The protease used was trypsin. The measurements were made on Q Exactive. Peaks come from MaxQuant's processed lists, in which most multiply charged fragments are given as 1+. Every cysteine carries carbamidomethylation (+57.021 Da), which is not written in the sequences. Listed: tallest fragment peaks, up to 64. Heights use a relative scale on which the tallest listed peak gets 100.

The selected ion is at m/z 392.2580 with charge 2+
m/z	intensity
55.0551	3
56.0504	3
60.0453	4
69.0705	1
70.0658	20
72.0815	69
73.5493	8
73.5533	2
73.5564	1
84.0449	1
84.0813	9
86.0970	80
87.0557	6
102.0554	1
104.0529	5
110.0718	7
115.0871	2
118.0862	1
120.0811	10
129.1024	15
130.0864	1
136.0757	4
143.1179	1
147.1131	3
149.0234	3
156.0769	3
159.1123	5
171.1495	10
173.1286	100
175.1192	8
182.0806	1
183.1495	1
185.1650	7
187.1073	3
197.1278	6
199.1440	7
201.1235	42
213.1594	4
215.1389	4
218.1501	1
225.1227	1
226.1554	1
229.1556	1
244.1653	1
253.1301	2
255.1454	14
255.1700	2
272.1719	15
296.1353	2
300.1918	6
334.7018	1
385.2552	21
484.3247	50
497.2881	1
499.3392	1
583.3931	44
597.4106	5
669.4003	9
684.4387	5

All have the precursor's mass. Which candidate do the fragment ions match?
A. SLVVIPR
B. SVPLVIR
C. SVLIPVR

SLVVIPR, listed as A. The b and y ions that match come to 7 for A, 3 for B and 5 for C.

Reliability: highly likely
Assignments:
| m/z | ion |
|---|---|
| 173.13 | a2 |
| 86.10 | immonium L/I |
| 72.08 | immonium V |
| 484.32 | y4 |
| 583.39 | y5 |
| 201.12 | b2 |
| 385.26 | y3 |
| 70.07 | immonium P |
| 272.17 | y2 |
| 255.15 | y2-NH3 |
| 171.15 | internal-VV-CO |
| 175.12 | y1 |
| 199.14 | internal-VV |
| 185.17 | internal-LV-CO |
| 300.19 | b3 |
| 213.16 | internal-LV |
| 60.05 | a1 |